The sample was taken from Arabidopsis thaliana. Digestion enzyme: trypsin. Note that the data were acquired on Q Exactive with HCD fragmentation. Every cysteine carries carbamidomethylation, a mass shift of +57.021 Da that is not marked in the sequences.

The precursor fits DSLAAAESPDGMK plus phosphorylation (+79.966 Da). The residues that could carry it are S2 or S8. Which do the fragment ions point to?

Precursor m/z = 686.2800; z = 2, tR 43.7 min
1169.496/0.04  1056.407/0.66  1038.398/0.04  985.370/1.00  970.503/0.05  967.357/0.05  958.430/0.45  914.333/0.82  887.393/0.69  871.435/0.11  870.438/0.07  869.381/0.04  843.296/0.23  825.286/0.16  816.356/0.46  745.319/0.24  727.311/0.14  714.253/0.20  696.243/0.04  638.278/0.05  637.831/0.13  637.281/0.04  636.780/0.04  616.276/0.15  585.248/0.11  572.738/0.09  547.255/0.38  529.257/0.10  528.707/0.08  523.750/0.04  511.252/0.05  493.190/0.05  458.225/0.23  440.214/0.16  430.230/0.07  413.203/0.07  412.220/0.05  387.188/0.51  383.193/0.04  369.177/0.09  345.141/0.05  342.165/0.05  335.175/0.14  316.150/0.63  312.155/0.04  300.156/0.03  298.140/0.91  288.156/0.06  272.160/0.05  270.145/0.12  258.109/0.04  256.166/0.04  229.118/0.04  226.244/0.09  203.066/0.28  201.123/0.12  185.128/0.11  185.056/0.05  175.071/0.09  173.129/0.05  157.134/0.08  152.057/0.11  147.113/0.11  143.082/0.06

What is seen for y8 at 914.333, y9 at 985.370 and y10 at 1056.407 fits S8 and does not fit S2. The site is S8, that is, DSLAAAES(ph)PDGMK.

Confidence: 0.99
Identified fragments: {"985.370": "y9", "298.140": "b3-H2O", "914.333": "y8", "887.393": "y9-H3PO4", "1056.407": "y10", "316.150": "b3", "387.188": "b4", "816.356": "y8-H3PO4", "958.430": "y10-H3PO4", "547.255": "y5", "203.066": "b2", "745.319": "y7-H3PO4", "458.225": "b5", "843.296": "y7", "714.253": "y6", "825.286": "y7-H2O", "440.214": "b5-H2O", "616.276": "y6-H3PO4", "335.175": "y3", "201.123": "internal SL", "185.128": "internal LA", "147.113": "y1", "585.248": "y11^2", "529.257": "b6", "175.071": "a2", "369.177": "b4-H2O", "528.707": "y10^2", "157.134": "internal LA-CO", "430.230": "a5", "288.156": "a3", "143.082": "internal AA", "272.160": "internal SLA", "173.129": "internal SL-CO", "511.252": "b6-H2O", "493.190": "y9^2", "185.056": "b2-H2O", "967.357": "y9-H2O", "696.243": "y6-H2O", "256.166": "internal LAA", "1038.398": "y10-H2O", "1169.496": "y11"}